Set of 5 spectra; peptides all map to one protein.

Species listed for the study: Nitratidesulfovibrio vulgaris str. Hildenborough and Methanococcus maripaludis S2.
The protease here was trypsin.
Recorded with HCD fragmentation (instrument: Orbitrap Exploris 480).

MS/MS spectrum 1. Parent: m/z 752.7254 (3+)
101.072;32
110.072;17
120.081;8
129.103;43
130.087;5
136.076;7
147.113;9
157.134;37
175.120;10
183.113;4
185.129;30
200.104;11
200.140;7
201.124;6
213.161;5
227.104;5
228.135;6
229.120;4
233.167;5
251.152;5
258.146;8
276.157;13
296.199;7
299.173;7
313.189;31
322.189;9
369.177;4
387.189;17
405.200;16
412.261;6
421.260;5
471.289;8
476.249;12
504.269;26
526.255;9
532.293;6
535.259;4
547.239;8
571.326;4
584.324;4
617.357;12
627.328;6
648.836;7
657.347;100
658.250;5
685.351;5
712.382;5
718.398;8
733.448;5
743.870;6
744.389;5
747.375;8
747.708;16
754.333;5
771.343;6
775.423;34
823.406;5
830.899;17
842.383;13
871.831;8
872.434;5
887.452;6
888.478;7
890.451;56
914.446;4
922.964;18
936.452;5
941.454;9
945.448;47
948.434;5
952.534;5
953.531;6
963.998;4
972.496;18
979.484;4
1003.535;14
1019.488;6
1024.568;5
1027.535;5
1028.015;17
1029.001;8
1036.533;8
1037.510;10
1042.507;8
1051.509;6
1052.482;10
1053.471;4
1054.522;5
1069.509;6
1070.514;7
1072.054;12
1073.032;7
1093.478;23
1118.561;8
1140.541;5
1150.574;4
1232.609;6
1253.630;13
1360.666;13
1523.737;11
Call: LAQVALHYGANDLDGTIVEEK
P(correct): 99%
Alternative assignments: -
What each peak is:
* 890.451 = y8
* 129.103 = y1-H2O
* 157.134 = a2
* 775.423 = y7
* 101.072 = imm Q
* 313.189 = b3
* 185.129 = b2
* 504.269 = y4
* 972.496 = y18²⁺
* 922.964 = y17²⁺
* 387.189 = y3-H2O
* 1028.015 = y19-NH3²⁺
* 830.899 = y15²⁺
* 110.072 = imm H
* 405.200 = y3
* 1003.535 = y9
* 276.157 = y2
* 1360.666 = y13
* 1253.630 = b12
* 617.357 = y5
* 1072.054 = y20²⁺
* 1523.737 = y14
* 200.104 = int AQ
* 147.113 = y1
* 322.189 = int ALH
* 1036.533 = y19²⁺
* 258.146 = y2-H2O
* 1118.561 = y10
* 718.398 = y6
* 299.173 = int AQV
* 136.076 = imm Y
* 200.140 = int QV-CO
* 228.135 = int QV
* 201.124 = int DL-CO
* 1232.609 = y11
* 953.531 = b9
* 627.328 = b12²⁺
* 412.261 = b4
* 887.452 = y16²⁺
* 872.434 = y8-H2O
* 1027.535 = y19-H2O²⁺
* 421.260 = int VALH
* 251.152 = int LH
* 130.087 = y1-NH3
* 213.161 = int IV
* 733.448 = b7
* 1024.568 = b10
* 914.446 = y17-NH3²⁺
* 229.120 = int DL
* 963.998 = y18-NH3²⁺

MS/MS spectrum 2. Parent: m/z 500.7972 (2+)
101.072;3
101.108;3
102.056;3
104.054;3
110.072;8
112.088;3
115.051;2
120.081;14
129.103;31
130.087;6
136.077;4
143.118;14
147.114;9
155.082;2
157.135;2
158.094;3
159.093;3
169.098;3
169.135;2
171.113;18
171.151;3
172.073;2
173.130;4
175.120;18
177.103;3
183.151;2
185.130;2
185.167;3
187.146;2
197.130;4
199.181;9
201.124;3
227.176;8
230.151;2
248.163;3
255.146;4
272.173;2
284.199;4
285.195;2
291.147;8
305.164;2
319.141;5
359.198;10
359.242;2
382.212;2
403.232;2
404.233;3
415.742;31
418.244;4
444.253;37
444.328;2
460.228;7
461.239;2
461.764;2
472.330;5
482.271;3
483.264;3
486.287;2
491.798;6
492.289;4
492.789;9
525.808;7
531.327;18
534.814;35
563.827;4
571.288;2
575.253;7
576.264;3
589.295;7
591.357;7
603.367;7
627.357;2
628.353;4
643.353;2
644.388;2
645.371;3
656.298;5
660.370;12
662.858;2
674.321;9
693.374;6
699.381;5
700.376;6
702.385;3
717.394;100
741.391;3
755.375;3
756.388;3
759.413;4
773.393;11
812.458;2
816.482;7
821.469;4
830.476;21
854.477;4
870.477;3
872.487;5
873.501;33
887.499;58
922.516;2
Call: LGLGEIRDK
P(correct): 99%
Alternative assignments: -
What each peak is:
* 717.394 = y6
* 887.499 = y8
* 444.253 = y8²⁺
* 129.103 = y1-H2O
* 415.742 = y7²⁺
* 830.476 = y7
* 531.327 = y4
* 171.113 = b2
* 143.118 = a2
* 660.370 = y5
* 359.198 = y6²⁺
* 147.114 = y1
* 130.087 = y1-NH3
* 699.381 = y6-H2O
* 418.244 = y3
* 284.199 = b3
* 854.477 = b8
* 102.056 = imm E
* 101.108 = imm K
* 870.477 = y8-NH3
* 112.088 = imm R-NH3
Looks chimeric with: LLVVDGNNR, charge 2, m/z 500.29; its peaks: y1 175.120, b2 227.176, y4 460.228, y5 575.253, y6 674.321, y7 773.393

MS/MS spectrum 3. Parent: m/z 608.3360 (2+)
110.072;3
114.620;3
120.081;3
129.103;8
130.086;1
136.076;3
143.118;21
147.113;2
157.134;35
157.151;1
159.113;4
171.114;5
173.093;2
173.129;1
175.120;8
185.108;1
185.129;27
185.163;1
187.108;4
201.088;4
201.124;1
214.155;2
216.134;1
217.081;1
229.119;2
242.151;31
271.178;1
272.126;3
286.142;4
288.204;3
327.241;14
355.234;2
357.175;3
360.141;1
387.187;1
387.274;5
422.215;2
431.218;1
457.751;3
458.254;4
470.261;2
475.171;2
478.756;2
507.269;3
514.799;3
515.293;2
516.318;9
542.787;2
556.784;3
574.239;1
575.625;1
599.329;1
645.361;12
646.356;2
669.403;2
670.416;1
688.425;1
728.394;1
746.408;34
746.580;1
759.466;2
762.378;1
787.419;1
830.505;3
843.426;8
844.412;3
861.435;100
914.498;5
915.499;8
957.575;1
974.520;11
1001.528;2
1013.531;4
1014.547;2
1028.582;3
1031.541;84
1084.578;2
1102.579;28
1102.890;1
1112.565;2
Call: LAGIDTEEVLR
P(correct): 99%
Alternative assignments: -
What each peak is:
* 861.435 = y7
* 1031.541 = y9
* 157.134 = a2
* 746.408 = y6
* 242.151 = b3
* 1102.579 = y10
* 185.129 = b2
* 143.118 = int GI-CO
* 327.241 = a4
* 645.361 = y5
* 974.520 = y8
* 516.318 = y4
* 175.120 = y1
* 843.426 = y7-H2O
* 171.114 = int GI
* 387.274 = y3
* 1013.531 = y9-H2O
* 286.142 = int GID
* 288.204 = y2
* 844.412 = y7-NH3
* 507.269 = y9-H2O²⁺
* 422.215 = y7-H2O²⁺
* 542.787 = y10-H2O²⁺
* 475.171 = int DTEE
* 470.261 = b5
* 229.119 = int ID
* 355.234 = b4
* 478.756 = y8-H2O²⁺
* 214.155 = a3
* 1084.578 = y10-H2O
* 599.329 = parent-H2O²⁺
* 387.187 = int GIDT
* 271.178 = y2-NH3
* 217.081 = int DT
* 728.394 = y6-H2O
* 431.218 = y7²⁺
* 360.141 = int TEE
* 201.124 = int ID-CO
Looks chimeric with: AEAIAATVVELK, charge 2, m/z 607.86; its peaks: y1 147.113, b2 201.088, b3 272.126, y6 688.425, y7 759.466, y8 830.505

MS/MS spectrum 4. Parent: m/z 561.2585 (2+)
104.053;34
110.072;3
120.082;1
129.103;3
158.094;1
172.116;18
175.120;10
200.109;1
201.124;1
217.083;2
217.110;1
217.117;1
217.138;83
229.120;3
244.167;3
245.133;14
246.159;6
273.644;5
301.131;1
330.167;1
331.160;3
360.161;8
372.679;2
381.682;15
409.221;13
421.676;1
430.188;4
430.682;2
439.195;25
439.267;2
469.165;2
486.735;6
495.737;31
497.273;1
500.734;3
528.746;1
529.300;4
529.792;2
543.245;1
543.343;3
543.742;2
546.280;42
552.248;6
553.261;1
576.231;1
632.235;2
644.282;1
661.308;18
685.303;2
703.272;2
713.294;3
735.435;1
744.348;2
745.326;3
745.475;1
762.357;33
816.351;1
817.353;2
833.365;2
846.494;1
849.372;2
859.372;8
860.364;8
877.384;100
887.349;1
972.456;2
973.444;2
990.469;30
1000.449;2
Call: MLDTDHYAR
P(correct): 99%
Alternative assignments: -
What each peak is:
* 877.384 = y7
* 217.138 = a2
* 546.280 = y4
* 104.053 = imm M
* 762.357 = y6
* 495.737 = y8²⁺
* 990.469 = y8
* 439.195 = y7²⁺
* 661.308 = y5
* 381.682 = y6²⁺
* 245.133 = b2
* 409.221 = y3
* 175.120 = y1
* 860.364 = y7-NH3
* 360.161 = b3
* 859.372 = y7-H2O
* 552.248 = parent-H2O²⁺
* 246.159 = y2
* 486.735 = y8-H2O²⁺
* 273.644 = y4²⁺
* 430.188 = y7-H2O²⁺
* 745.326 = y6-NH3
* 229.120 = int LD
* 110.072 = imm H
* 331.160 = y5²⁺
* 713.294 = b6
* 972.456 = y8-H2O
* 744.348 = y6-H2O
* 372.679 = y6-H2O²⁺
* 973.444 = y8-NH3
* 685.303 = a6
* 430.682 = y7-NH3²⁺
* 217.083 = int DT
* 644.282 = y5-NH3
* 576.231 = b5
* 201.124 = int LD-CO
* 158.094 = y1-NH3
* 330.167 = int LDT
* 301.131 = int HY

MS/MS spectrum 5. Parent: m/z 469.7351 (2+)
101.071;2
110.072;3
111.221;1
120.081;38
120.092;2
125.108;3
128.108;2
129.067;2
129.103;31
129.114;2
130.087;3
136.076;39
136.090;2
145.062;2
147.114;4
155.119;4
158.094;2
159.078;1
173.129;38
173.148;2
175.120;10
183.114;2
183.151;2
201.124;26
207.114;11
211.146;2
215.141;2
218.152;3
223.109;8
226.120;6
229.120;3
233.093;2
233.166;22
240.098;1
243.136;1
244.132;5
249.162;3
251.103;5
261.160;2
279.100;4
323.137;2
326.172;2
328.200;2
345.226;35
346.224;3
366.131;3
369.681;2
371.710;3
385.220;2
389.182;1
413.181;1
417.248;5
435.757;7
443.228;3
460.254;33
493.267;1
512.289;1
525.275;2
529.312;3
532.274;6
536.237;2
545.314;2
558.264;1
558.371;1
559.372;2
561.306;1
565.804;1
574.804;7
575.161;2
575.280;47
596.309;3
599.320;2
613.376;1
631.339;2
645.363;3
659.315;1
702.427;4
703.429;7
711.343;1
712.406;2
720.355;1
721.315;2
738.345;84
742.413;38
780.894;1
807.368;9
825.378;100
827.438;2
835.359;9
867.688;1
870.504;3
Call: LSYDDGLR
P(correct): 99%
Alternative assignments: -
What each peak is:
* 825.378 = y7
* 738.345 = y6
* 575.280 = y5
* 136.076 = imm Y
* 173.129 = a2
* 345.226 = y3
* 460.254 = y4
* 201.124 = b2
* 175.120 = y1
* 807.368 = y7-H2O
* 223.109 = int SY-CO
* 251.103 = int SY
* 279.100 = int YD
* 366.131 = int SYD
* 443.228 = y4-NH3
* 721.315 = y6-NH3
* 233.093 = int SY-H2O
* 328.200 = y3-NH3
* 183.114 = b2-H2O
* 129.114 = imm R
* 158.094 = y1-NH3
Looks chimeric with: FIYDKPIDAQAK, charge 3, m/z 470.26; its peaks: y1 147.114, y2 218.152, b2 261.160, y4 417.248, y5 532.274, y6 645.363, y7 742.413, y8 870.504

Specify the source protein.
Aminodeoxyfutalosine synthase (mqnE, Q727U8, Nitratidesulfovibrio vulgaris).

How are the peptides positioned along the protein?
MLDTDHYAR (1-9), LGLGEIRDK (10-18), LSYDDGLR (25-32), LAGIDTEEVLR (158-168), LAQVALHYGANDLDGTIVEEK (308-328).

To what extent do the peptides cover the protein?
Of the 372 residues in the protein, the peptides cover 58, or 16%.